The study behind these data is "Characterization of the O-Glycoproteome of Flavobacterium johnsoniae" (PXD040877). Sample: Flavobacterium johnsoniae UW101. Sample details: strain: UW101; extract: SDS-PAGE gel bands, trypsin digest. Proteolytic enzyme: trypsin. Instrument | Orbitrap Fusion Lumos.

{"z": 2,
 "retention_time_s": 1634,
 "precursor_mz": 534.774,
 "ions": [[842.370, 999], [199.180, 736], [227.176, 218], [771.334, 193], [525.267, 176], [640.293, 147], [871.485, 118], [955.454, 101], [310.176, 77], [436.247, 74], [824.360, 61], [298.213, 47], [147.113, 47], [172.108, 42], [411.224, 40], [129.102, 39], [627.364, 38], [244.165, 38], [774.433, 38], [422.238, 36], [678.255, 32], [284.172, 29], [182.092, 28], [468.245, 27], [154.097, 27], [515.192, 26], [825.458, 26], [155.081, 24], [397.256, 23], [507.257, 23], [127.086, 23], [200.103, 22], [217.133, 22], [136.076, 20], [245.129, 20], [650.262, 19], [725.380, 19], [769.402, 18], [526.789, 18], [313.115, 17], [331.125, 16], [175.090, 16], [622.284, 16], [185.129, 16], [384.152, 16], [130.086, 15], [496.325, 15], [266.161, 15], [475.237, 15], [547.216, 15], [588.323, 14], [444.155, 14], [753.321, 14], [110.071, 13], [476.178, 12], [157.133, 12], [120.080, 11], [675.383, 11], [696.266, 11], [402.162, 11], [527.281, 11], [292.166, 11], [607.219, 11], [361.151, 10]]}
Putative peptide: LIAMDGGTYK
ID confidence: very high, 99%
Monoisotopic mass: 1067.5321 Da
Intensity explained: 75%
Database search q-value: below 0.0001
From protein: Candidate beta-glycosidase Glycoside hydrolase family 16 (Fjoh_3867, A5FD36)
Observed mass: 1067.533 Da
Matched peaks: 147.113 is y1, 310.176 is y2, 411.224 is y3, 468.245 is y4, 525.267 is y5, 640.293 is y6, 771.334 is y7, 842.370 is y8, 955.454 is y9, 227.176 is b2, 298.213 is b3, 129.102 is y1-H2O, 130.086 is y1-NH3, 292.166 is y2-H2O, 507.257 is y5-H2O, 622.284 is y6-H2O, 753.321 is y7-H2O, 824.360 is y8-H2O, 199.180 is a2, 157.133 is int IA-CO, 185.129 is int IA, 331.125 is int DGGT, 136.076 is immonium Y